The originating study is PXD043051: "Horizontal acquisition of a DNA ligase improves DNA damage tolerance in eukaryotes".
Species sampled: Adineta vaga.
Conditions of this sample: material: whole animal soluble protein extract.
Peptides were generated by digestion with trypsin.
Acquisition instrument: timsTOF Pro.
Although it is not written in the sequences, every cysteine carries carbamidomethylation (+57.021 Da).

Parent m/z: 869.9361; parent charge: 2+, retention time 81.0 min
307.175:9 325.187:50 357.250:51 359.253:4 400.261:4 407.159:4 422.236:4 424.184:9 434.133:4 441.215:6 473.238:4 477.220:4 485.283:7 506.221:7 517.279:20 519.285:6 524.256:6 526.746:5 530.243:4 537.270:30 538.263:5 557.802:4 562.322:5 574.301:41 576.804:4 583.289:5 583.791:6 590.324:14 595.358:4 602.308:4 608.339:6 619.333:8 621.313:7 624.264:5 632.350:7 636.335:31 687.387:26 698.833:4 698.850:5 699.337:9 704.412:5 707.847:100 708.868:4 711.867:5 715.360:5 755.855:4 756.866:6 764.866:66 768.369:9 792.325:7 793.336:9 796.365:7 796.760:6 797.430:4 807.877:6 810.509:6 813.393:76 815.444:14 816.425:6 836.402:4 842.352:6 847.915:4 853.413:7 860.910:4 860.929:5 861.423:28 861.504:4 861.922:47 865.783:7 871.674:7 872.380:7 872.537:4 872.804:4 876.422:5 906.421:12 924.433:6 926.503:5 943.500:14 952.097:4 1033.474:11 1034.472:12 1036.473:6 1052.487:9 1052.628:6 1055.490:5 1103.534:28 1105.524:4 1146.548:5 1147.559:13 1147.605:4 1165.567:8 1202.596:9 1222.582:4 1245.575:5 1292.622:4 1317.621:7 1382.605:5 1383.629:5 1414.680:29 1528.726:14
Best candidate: LPNPDVCQQLGCPLK
How sure: 0.99
Modifications: only the fixed ones | Molecular formula: C74H123N21O23S2 | Calculated monoisotopic mass: 1737.8542 Da | Error: +2.0 ppm | Explained intensity: 71% | Bond coverage: 12 of 14 | Termini: one end was not made by the enzyme | Stretches of unproven order: P13-K15
Fragment assignments: b_3-18 (307.175); b_3 (325.187); y_3 (357.250); b_4 (422.236); int. PNPD (424.184); y_4 (517.279); int. CQQL (530.243); b_5 (537.270); y_5 (574.301); a_6 (608.339); b_6 (636.335); y_6 (687.387); y_12-18^2 (698.833); y_12-17^2 (699.337); y_12^2 (707.847); y_13-18^2 (755.855); y_13^2 (764.866); a_7 (768.369); b_7 (796.365); y_14^2 (813.393); y_7 (815.444); p-18^2 (860.929); p-17^2 (861.423); p-17^2 M+1 (861.922); b_8-18 (906.421); b_8 (924.433); y_8 (943.500); b_9-18 (1034.472); b_9 (1052.487); y_9 (1103.534); b_10-18 (1147.559); b_10 (1165.567); y_10 (1202.596); b_11 (1222.582); y_11 (1317.621); b_12 (1382.605); y_12 (1414.680); y_13 (1528.726)